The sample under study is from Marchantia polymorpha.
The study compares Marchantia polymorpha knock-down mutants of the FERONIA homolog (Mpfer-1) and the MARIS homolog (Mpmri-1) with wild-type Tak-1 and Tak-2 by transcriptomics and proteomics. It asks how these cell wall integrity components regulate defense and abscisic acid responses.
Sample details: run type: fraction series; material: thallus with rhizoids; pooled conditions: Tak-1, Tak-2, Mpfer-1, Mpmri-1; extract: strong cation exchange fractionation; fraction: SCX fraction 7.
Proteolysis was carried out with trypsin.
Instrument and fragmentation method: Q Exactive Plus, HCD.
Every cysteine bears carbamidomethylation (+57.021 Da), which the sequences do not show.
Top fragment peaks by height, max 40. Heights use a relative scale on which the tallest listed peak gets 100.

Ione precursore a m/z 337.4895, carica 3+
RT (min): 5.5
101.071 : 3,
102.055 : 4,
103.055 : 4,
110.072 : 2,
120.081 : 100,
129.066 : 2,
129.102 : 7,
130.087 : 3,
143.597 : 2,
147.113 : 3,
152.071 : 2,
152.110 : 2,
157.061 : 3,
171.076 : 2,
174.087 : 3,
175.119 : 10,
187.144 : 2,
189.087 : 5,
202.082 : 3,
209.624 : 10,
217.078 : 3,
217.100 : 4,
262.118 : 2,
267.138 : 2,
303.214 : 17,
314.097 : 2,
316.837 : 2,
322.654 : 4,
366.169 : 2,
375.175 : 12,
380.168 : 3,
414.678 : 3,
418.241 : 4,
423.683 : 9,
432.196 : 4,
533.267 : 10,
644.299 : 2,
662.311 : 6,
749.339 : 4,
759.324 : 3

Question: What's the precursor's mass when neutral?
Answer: Subtract 1.00728 from the m/z and multiply the result by 3: 1009.447 Da.

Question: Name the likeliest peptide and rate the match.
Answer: FNSEDDKR
Confidence: 99%

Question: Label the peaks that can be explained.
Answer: 120.08 (F immonium), 303.21 (y2), 375.18 (y6^2), 175.12 (y1), 209.62 (y3^2), 533.27 (y4), 423.68 (y7-17^2), 662.31 (y5), 102.06 (E immonium), 322.65 (y5-18^2), 418.24 (y3), 432.20 (y7^2), 749.34 (y6), 174.09 (internal-NS-28), 202.08 (internal-NS), 267.14 (y4^2), 143.60 (y2-17^2), 152.11 (y2^2), 366.17 (y6-18^2), 644.30 (y5-18), 262.12 (b2)

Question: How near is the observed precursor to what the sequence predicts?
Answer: The theoretical value, m/z 337.4894, yields a relative error of +0.2 ppm.

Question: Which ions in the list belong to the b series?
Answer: b2.

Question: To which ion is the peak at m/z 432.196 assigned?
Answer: m/z 432.196 represents y7^2, namely the last 7 residues (NSEDDKR), charge 2+.